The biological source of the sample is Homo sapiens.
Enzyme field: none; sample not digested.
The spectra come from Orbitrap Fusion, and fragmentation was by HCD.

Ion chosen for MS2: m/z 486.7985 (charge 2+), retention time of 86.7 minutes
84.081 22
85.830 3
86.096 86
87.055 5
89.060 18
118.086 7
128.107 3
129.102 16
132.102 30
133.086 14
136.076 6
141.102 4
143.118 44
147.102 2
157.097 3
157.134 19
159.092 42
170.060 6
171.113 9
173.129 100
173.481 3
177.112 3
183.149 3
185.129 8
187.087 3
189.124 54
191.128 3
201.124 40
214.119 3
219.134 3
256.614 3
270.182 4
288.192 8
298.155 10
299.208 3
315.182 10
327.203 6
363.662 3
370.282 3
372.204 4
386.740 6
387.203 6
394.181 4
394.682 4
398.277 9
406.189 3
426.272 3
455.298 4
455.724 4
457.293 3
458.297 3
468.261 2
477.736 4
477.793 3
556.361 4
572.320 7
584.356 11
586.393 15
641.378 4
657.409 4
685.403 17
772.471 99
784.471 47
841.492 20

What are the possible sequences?
SLWKGLVGI 0.99

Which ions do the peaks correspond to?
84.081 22 imm(K-NH3)
85.830 3 ?
86.096 86 imm(L/I)
87.055 5 ?
89.060 18 ?
118.086 7 ?
128.107 3 ?
129.102 16 internal VG-CO
132.102 30 y1
133.086 14 ?
136.076 6 ?
141.102 4 ?
143.118 44 ?
147.102 2 ?
157.097 3 internal VG
157.134 19 ?
159.092 42 imm(W)
170.060 6 ?
171.113 9 y2-H2O
173.129 100 a2
173.481 3 ?
177.112 3 ?
183.149 3 ?
185.129 8 ?
187.087 3 ?
189.124 54 y2
191.128 3 ?
201.124 40 b2
214.119 3 ?
219.134 3 ?
256.614 3 ?
270.182 4 y3-H2O
288.192 8 y3
298.155 10 ?
299.208 3 internal KGL
315.182 10 internal WK
327.203 6 internal GLVG
363.662 3 ?
370.282 3 ?
372.204 4 internal WKG
386.740 6 y7++
387.203 6 b3
394.181 4 ?
394.682 4 ?
398.277 9 internal KGLV
406.189 3 ?
426.272 3 ?
455.298 4 ?
455.724 4 ?
457.293 3 ?
458.297 3 y5
468.261 2 ?
477.736 4 ?
477.793 3 parent-H2O++
556.361 4 ?
572.320 7 b5
584.356 11 ?
586.393 15 y6
641.378 4 ?
657.409 4 a6
685.403 17 b6
772.471 99 y7
784.471 47 b7
841.492 20 b8

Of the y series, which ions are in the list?
y1, y2, y3, y5, y6 and y7.

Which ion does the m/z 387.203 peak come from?
m/z 387.203 is b3: the first 3 residues (SLW), charge 1+.

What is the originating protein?
ER membrane protein complex subunit 5 (MMGT1, Q8N4V1), residues 4 to 12.